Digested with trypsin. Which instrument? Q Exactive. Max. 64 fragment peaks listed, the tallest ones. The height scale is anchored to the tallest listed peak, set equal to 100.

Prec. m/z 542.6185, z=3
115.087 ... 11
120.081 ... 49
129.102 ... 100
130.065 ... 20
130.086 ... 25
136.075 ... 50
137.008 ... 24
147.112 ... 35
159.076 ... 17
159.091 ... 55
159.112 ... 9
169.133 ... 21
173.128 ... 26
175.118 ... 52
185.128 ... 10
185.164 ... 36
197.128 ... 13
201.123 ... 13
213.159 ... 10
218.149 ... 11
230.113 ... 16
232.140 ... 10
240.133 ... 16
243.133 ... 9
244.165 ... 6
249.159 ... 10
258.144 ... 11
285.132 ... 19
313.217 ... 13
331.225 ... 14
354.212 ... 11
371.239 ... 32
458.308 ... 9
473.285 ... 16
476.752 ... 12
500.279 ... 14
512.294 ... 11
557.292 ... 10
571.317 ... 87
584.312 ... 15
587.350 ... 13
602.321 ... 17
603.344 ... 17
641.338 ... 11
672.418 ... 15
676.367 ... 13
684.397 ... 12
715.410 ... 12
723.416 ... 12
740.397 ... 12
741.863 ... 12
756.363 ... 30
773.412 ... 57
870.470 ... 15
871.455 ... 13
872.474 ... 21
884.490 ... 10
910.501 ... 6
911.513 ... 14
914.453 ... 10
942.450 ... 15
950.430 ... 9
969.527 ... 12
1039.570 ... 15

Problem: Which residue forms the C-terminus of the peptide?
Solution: Arginine, R.

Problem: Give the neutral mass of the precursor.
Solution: 1624.834 Da [(m/z − 1.00728) × 3].

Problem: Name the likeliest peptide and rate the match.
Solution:
  FHLATADWIAEPVR (prob. 99%)

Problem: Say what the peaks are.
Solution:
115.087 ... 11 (none)
120.081 ... 49 (Imm-F)
129.102 ... 100 (none)
130.065 ... 20 (none)
130.086 ... 25 (none)
136.075 ... 50 (none)
137.008 ... 24 (none)
147.112 ... 35 (none)
159.076 ... 17 (none)
159.091 ... 55 (Imm-W)
159.112 ... 9 (none)
169.133 ... 21 (none)
173.128 ... 26 (none)
175.118 ... 52 (y1)
185.128 ... 10 (none)
185.164 ... 36 (none)
197.128 ... 13 (none)
201.123 ... 13 (none)
213.159 ... 10 (none)
218.149 ... 11 (none)
230.113 ... 16 (none)
232.140 ... 10 (none)
240.133 ... 16 (none)
243.133 ... 9 (none)
244.165 ... 6 (none)
249.159 ... 10 (none)
258.144 ... 11 (none)
285.132 ... 19 (b2)
313.217 ... 13 (none)
331.225 ... 14 (none)
354.212 ... 11 (y3-NH3)
371.239 ... 32 (y3)
458.308 ... 9 (none)
473.285 ... 16 (none)
476.752 ... 12 (none)
500.279 ... 14 (y4)
512.294 ... 11 (none)
557.292 ... 10 (none)
571.317 ... 87 (y5)
584.312 ... 15 (none)
587.350 ... 13 (none)
602.321 ... 17 (none)
603.344 ... 17 (none)
641.338 ... 11 (b6)
672.418 ... 15 (none)
676.367 ... 13 (none)
684.397 ... 12 (y6)
715.410 ... 12 (none)
723.416 ... 12 (none)
740.397 ... 12 (none)
741.863 ... 12 (none)
756.363 ... 30 (b7)
773.412 ... 57 (none)
870.470 ... 15 (y7)
871.455 ... 13 (none)
872.474 ... 21 (none)
884.490 ... 10 (none)
910.501 ... 6 (none)
911.513 ... 14 (none)
914.453 ... 10 (a8)
942.450 ... 15 (b8)
950.430 ... 9 (none)
969.527 ... 12 (none)
1039.570 ... 15 (none)
Probably mixed in: TGAIVDVPVGEELLGR [z=3] - b2 at 159.08; b3 at 230.11; y2 at 232.14; y4 at 458.31; b6 at 557.29; y5 at 587.35; y7 at 773.41; y8 at 872.47; y9 at 969.53